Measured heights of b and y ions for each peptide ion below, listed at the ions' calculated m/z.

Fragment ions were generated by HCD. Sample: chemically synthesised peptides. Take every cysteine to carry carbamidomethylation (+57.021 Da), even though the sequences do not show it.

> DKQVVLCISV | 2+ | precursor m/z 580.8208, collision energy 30
[
mass: 118.086 | rel_int: 19.5 | annotation: y1
mass: 205.118 | rel_int: 100.0 | annotation: y2
mass: 244.129 | rel_int: 9.9 | annotation: b2
mass: 318.202 | rel_int: 12.7 | annotation: y3
mass: 342.208 | rel_int: 6.0 | annotation: b6++
mass: 372.188 | rel_int: 9.5 | annotation: b3
mass: 422.223 | rel_int: 14.4 | annotation: b7++
mass: 471.256 | rel_int: 30.1 | annotation: b4
mass: 478.233 | rel_int: 22.6 | annotation: y4
mass: 478.765 | rel_int: 2.1 | annotation: b8++
mass: 522.281 | rel_int: 10.2 | annotation: b9++
mass: 570.325 | rel_int: 38.8 | annotation: b5
mass: 591.317 | rel_int: 9.6 | annotation: y5
mass: 683.409 | rel_int: 41.7 | annotation: b6
mass: 690.385 | rel_int: 3.8 | annotation: y6
mass: 843.439 | rel_int: 44.4 | annotation: b7
mass: 956.523 | rel_int: 31.2 | annotation: b8
mass: 1043.555 | rel_int: 5.0 | annotation: b9
]

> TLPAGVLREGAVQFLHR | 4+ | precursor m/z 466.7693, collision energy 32
[
mass: 156.593 | rel_int: 2.2 | annotation: y2++
mass: 175.119 | rel_int: 19.6 | annotation: y1
mass: 213.135 | rel_int: 2.9 | annotation: y3++
mass: 215.139 | rel_int: 27.4 | annotation: b2
mass: 286.669 | rel_int: 3.8 | annotation: y4++
mass: 312.178 | rel_int: 17.5 | annotation: y2
mass: 350.698 | rel_int: 2.4 | annotation: y5++
mass: 400.232 | rel_int: 3.4 | annotation: y6++
mass: 425.262 | rel_int: 18.8 | annotation: y3
mass: 494.616 | rel_int: 6.7 | annotation: y13+++
mass: 518.295 | rel_int: 10.1 | annotation: y14+++
mass: 528.783 | rel_int: 1.8 | annotation: y9++
mass: 550.646 | rel_int: 54.7 | annotation: y15+++
mass: 572.330 | rel_int: 33.4 | annotation: y4
mass: 606.833 | rel_int: 3.4 | annotation: y10++
mass: 663.375 | rel_int: 20.2 | annotation: y11++
mass: 700.389 | rel_int: 16.2 | annotation: y5
mass: 712.910 | rel_int: 5.6 | annotation: y12++
mass: 720.404 | rel_int: 1.0 | annotation: b14++
mass: 741.420 | rel_int: 100.0 | annotation: y13++
mass: 776.939 | rel_int: 99.7 | annotation: y14++
mass: 776.946 | rel_int: 99.7 | annotation: b15++
mass: 799.457 | rel_int: 2.7 | annotation: y6
mass: 870.494 | rel_int: 1.0 | annotation: y7
mass: 927.516 | rel_int: 2.0 | annotation: y8
mass: 1056.558 | rel_int: 2.0 | annotation: y9
]

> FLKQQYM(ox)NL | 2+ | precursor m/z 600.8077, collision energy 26
[
mass: 132.102 | rel_int: 5.9 | annotation: y1
mass: 246.145 | rel_int: 41.8 | annotation: y2
mass: 261.160 | rel_int: 35.1 | annotation: b2
mass: 389.255 | rel_int: 6.8 | annotation: b3
mass: 393.180 | rel_int: 21.1 | annotation: y3
mass: 404.721 | rel_int: 4.5 | annotation: b6++
mass: 478.239 | rel_int: 7.6 | annotation: b7++
mass: 517.313 | rel_int: 11.7 | annotation: b4
mass: 535.260 | rel_int: 23.7 | annotation: b8++
mass: 556.244 | rel_int: 16.5 | annotation: y4
mass: 645.372 | rel_int: 23.8 | annotation: b5
mass: 808.435 | rel_int: 27.3 | annotation: b6
mass: 812.361 | rel_int: 7.4 | annotation: y6
mass: 940.456 | rel_int: 100.0 | annotation: y7
mass: 955.471 | rel_int: 31.0 | annotation: b7
mass: 1053.540 | rel_int: 20.1 | annotation: y8
mass: 1069.514 | rel_int: 6.2 | annotation: b8
]

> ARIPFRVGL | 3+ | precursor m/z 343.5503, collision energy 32
[
mass: 132.102 | rel_int: 20.2 | annotation: y1
mass: 189.123 | rel_int: 12.6 | annotation: y2
mass: 228.146 | rel_int: 100.0 | annotation: b2
mass: 341.230 | rel_int: 81.0 | annotation: b3
mass: 344.711 | rel_int: 6.5 | annotation: y6++
mass: 371.230 | rel_int: 69.2 | annotation: b6++
mass: 420.764 | rel_int: 6.5 | annotation: b7++
mass: 444.293 | rel_int: 48.1 | annotation: y4
mass: 449.275 | rel_int: 18.8 | annotation: b8++
mass: 585.351 | rel_int: 13.7 | annotation: b5
mass: 591.361 | rel_int: 66.6 | annotation: y5
mass: 688.414 | rel_int: 24.7 | annotation: y6
]

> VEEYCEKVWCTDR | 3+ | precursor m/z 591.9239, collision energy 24
[
mass: 175.119 | rel_int: 2.2 | annotation: y1
mass: 229.118 | rel_int: 32.2 | annotation: b2
mass: 276.116 | rel_int: 0.6 | annotation: y4++
mass: 358.161 | rel_int: 6.0 | annotation: b3
mass: 369.155 | rel_int: 2.8 | annotation: y5++
mass: 391.194 | rel_int: 1.9 | annotation: y3
mass: 418.690 | rel_int: 0.8 | annotation: y6++
mass: 469.700 | rel_int: 0.3 | annotation: b7++
mass: 482.737 | rel_int: 1.8 | annotation: y7++
mass: 519.234 | rel_int: 0.7 | annotation: b8++
mass: 521.224 | rel_int: 0.8 | annotation: b4
mass: 547.258 | rel_int: 2.9 | annotation: y8++
mass: 551.224 | rel_int: 6.1 | annotation: y4
mass: 612.274 | rel_int: 0.8 | annotation: b9++
mass: 627.274 | rel_int: 15.2 | annotation: y9++
mass: 692.289 | rel_int: 0.3 | annotation: b10++
mass: 708.805 | rel_int: 28.2 | annotation: y10++
mass: 737.304 | rel_int: 8.8 | annotation: y5
mass: 773.327 | rel_int: 100.0 | annotation: y11++
mass: 800.326 | rel_int: 0.3 | annotation: b12++
mass: 810.297 | rel_int: 0.7 | annotation: b6
mass: 836.372 | rel_int: 3.2 | annotation: y6
mass: 837.848 | rel_int: 44.8 | annotation: y12++
mass: 938.392 | rel_int: 1.5 | annotation: b7
mass: 964.467 | rel_int: 0.8 | annotation: y7
mass: 1037.461 | rel_int: 2.1 | annotation: b8
mass: 1093.510 | rel_int: 0.6 | annotation: y8
]

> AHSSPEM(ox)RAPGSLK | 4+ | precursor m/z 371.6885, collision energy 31
[
mass: 147.113 | rel_int: 66.6 | annotation: y1
mass: 209.103 | rel_int: 93.7 | annotation: b2
mass: 240.614 | rel_int: 6.7 | annotation: b5++
mass: 251.155 | rel_int: 9.9 | annotation: y5++
mass: 260.197 | rel_int: 18.9 | annotation: y2
mass: 296.135 | rel_int: 25.4 | annotation: b3
mass: 304.805 | rel_int: 4.0 | annotation: b8+++
mass: 305.135 | rel_int: 2.5 | annotation: b6++
mass: 347.229 | rel_int: 8.7 | annotation: y3
mass: 364.724 | rel_int: 10.4 | annotation: y7++
mass: 367.862 | rel_int: 3.9 | annotation: y10+++
mass: 383.167 | rel_int: 100.0 | annotation: b4
mass: 404.250 | rel_int: 20.7 | annotation: y4
mass: 438.242 | rel_int: 44.5 | annotation: y8++
mass: 456.703 | rel_int: 8.3 | annotation: b8++
mass: 480.220 | rel_int: 6.9 | annotation: b5
mass: 492.222 | rel_int: 2.4 | annotation: b9++
mass: 501.303 | rel_int: 31.1 | annotation: y5
mass: 502.763 | rel_int: 9.0 | annotation: y9++
mass: 551.290 | rel_int: 5.9 | annotation: y10++
mass: 572.340 | rel_int: 3.7 | annotation: y6
mass: 609.263 | rel_int: 3.6 | annotation: b6
]

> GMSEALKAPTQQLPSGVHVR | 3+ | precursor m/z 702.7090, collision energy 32
[
mass: 175.119 | rel_int: 2.5 | annotation: y1
mass: 189.069 | rel_int: 4.7 | annotation: b2
mass: 274.187 | rel_int: 1.6 | annotation: y2
mass: 276.101 | rel_int: 2.8 | annotation: b3
mass: 327.688 | rel_int: 0.7 | annotation: y6++
mass: 376.214 | rel_int: 24.1 | annotation: y7++
mass: 405.144 | rel_int: 0.9 | annotation: b4
mass: 411.246 | rel_int: 2.6 | annotation: y3
mass: 432.756 | rel_int: 1.7 | annotation: y8++
mass: 476.181 | rel_int: 2.8 | annotation: b5
mass: 510.315 | rel_int: 0.7 | annotation: y4
mass: 557.782 | rel_int: 1.6 | annotation: b11++
mass: 567.336 | rel_int: 3.6 | annotation: y5
mass: 589.265 | rel_int: 2.6 | annotation: b6
mass: 611.339 | rel_int: 0.4 | annotation: y11++
mass: 621.811 | rel_int: 4.2 | annotation: b12++
mass: 654.368 | rel_int: 15.0 | annotation: y6
mass: 659.865 | rel_int: 4.1 | annotation: y12++
mass: 678.353 | rel_int: 1.5 | annotation: b13++
mass: 695.383 | rel_int: 2.6 | annotation: y13++
mass: 717.360 | rel_int: 1.9 | annotation: b7
mass: 751.421 | rel_int: 100.0 | annotation: y7
mass: 759.431 | rel_int: 4.6 | annotation: y14++
mass: 770.395 | rel_int: 1.8 | annotation: b15++
mass: 788.397 | rel_int: 8.4 | annotation: b8
mass: 815.973 | rel_int: 3.2 | annotation: y15++
mass: 851.492 | rel_int: 3.1 | annotation: y16++
mass: 864.505 | rel_int: 10.0 | annotation: y8
mass: 916.013 | rel_int: 1.0 | annotation: y17++
mass: 959.529 | rel_int: 4.0 | annotation: y18++
mass: 986.498 | rel_int: 1.8 | annotation: b10
mass: 992.564 | rel_int: 5.2 | annotation: y9
mass: 1114.556 | rel_int: 5.5 | annotation: b11
mass: 1242.615 | rel_int: 2.9 | annotation: b12
mass: 1318.723 | rel_int: 3.9 | annotation: y12
mass: 1355.699 | rel_int: 1.6 | annotation: b13
mass: 1389.760 | rel_int: 1.0 | annotation: y13
]

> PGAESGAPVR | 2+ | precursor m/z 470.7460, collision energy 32
[
mass: 155.081 | rel_int: 39.1 | annotation: b2
mass: 175.119 | rel_int: 10.9 | annotation: y1
mass: 226.119 | rel_int: 36.9 | annotation: b3
mass: 355.161 | rel_int: 18.9 | annotation: b4
mass: 371.240 | rel_int: 15.6 | annotation: y3
mass: 442.193 | rel_int: 4.4 | annotation: b5
mass: 442.277 | rel_int: 3.5 | annotation: y4
mass: 499.299 | rel_int: 24.9 | annotation: y5
mass: 570.252 | rel_int: 3.7 | annotation: b7
mass: 586.331 | rel_int: 68.4 | annotation: y6
mass: 715.373 | rel_int: 35.5 | annotation: y7
mass: 786.410 | rel_int: 42.8 | annotation: y8
mass: 843.432 | rel_int: 100.0 | annotation: y9
]

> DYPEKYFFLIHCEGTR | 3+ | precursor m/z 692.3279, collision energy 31
[
mass: 175.119 | rel_int: 24.8 | annotation: y1
mass: 279.098 | rel_int: 11.2 | annotation: b2
mass: 333.188 | rel_int: 6.8 | annotation: y3
mass: 380.164 | rel_int: 45.7 | annotation: y6++
mass: 436.706 | rel_int: 6.3 | annotation: y7++
mass: 566.782 | rel_int: 7.5 | annotation: y9++
mass: 622.261 | rel_int: 53.9 | annotation: y5
mass: 640.316 | rel_int: 22.9 | annotation: y10++
mass: 721.848 | rel_int: 34.7 | annotation: y11++
mass: 759.320 | rel_int: 100.0 | annotation: y6
mass: 785.895 | rel_int: 50.5 | annotation: y12++
mass: 850.417 | rel_int: 29.1 | annotation: y13++
mass: 872.404 | rel_int: 41.6 | annotation: y7
mass: 898.943 | rel_int: 53.7 | annotation: y14++
mass: 985.488 | rel_int: 12.9 | annotation: y8
mass: 1132.557 | rel_int: 22.5 | annotation: y9
mass: 1316.656 | rel_int: 6.8 | annotation: b10
mass: 1442.688 | rel_int: 8.0 | annotation: y11
]

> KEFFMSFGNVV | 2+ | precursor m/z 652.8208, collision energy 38
[
mass: 118.086 | rel_int: 89.8 | annotation: y1
mass: 217.155 | rel_int: 65.6 | annotation: y2
mass: 258.145 | rel_int: 89.1 | annotation: b2
mass: 405.213 | rel_int: 63.2 | annotation: b3
mass: 552.282 | rel_int: 54.0 | annotation: b4
mass: 683.322 | rel_int: 93.5 | annotation: b5
mass: 770.354 | rel_int: 78.6 | annotation: b6
mass: 974.444 | rel_int: 79.1 | annotation: b8
mass: 1088.487 | rel_int: 100.0 | annotation: b9
]

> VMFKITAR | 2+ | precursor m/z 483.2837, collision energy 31
[
mass: 175.119 | rel_int: 9.3 | annotation: y1
mass: 231.116 | rel_int: 30.3 | annotation: b2
mass: 294.695 | rel_int: 12.8 | annotation: y5++
mass: 347.204 | rel_int: 20.1 | annotation: y3
mass: 368.229 | rel_int: 41.0 | annotation: y6++
mass: 378.185 | rel_int: 2.0 | annotation: b3
mass: 433.749 | rel_int: 33.8 | annotation: y7++
mass: 460.288 | rel_int: 68.0 | annotation: y4
mass: 588.383 | rel_int: 55.4 | annotation: y5
mass: 619.364 | rel_int: 3.3 | annotation: b5
mass: 735.451 | rel_int: 100.0 | annotation: y6
mass: 866.492 | rel_int: 19.3 | annotation: y7
]